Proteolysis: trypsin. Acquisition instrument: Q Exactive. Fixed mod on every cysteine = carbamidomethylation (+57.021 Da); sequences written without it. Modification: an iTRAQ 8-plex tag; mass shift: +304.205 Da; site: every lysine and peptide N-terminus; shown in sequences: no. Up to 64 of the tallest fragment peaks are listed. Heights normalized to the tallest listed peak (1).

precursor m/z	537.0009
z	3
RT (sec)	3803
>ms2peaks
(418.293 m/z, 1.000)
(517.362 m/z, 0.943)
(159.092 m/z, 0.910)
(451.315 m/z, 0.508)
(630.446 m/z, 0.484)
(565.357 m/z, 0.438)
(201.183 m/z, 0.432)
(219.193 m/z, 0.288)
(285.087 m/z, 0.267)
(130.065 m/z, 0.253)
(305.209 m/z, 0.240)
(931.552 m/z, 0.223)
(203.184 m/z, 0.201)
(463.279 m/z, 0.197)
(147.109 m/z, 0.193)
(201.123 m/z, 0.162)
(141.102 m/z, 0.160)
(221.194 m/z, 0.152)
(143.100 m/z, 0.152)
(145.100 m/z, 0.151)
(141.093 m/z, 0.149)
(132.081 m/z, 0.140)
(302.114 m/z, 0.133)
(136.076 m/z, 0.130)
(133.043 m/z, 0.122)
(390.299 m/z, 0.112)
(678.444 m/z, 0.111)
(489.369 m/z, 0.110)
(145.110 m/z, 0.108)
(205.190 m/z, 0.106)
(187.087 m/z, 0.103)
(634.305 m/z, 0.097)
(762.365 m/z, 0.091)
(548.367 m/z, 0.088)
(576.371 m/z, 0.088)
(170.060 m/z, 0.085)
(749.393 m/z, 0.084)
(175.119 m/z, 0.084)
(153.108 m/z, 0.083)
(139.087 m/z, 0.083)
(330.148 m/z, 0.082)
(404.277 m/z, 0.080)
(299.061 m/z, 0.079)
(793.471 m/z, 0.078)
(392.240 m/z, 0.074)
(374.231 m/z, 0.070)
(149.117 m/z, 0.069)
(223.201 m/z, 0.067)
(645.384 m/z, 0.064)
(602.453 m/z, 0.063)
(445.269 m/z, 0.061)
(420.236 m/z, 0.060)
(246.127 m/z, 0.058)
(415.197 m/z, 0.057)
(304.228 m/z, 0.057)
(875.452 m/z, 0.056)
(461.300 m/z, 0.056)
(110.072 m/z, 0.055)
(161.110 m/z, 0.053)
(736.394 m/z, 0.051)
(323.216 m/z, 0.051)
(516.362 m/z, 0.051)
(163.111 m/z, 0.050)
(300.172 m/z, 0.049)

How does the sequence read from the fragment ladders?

The 3+ precursor at m/z 537.0009 corresponds to a neutral mass of 1607.981 Da.

y series, C-terminal residue first, counted from water plus a proton (19.018):
y1 451.315: +432.297 = K(+304.21)
y2 565.357: +114.042 = N
y3 678.444: +113.087 = L/I
y4 793.471: +115.027 = D
Beyond the last y ion, up to the whole peptide (MH+): 815.52 = residues not identified by this step

b series, read from the N-terminus, starting from a proton (1.007):
b1 418.293: +417.286 = L/I with the terminal +304.21
b2 517.362: +99.069 = V
b3 630.446: +113.084 = L/I
b5 931.552: +301.106 = a gap, perhaps D + W
Going from the last b ion to the whole peptide (MH+ minus water): 659.43 = residues not identified by this step

From b 630.446, y 793.471 and the neutral mass: 186.08 = W

The peptide comes out as LVLWDINK, calculated mass 1607.986 Da. The ladders do not distinguish L from I.

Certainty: 0.99
Ion assignments:
451.315: y_1
565.357: y_2
678.444: y_3
793.471: y_4
418.293: b_1
517.362: b_2
630.446: b_3
931.552: b_5
390.299: a_1
489.369: a_2
602.453: a_3
300.172: int(LW)
302.114: int(WD)
415.197: int(LWD)
159.092: imm. W
305.209: intact tag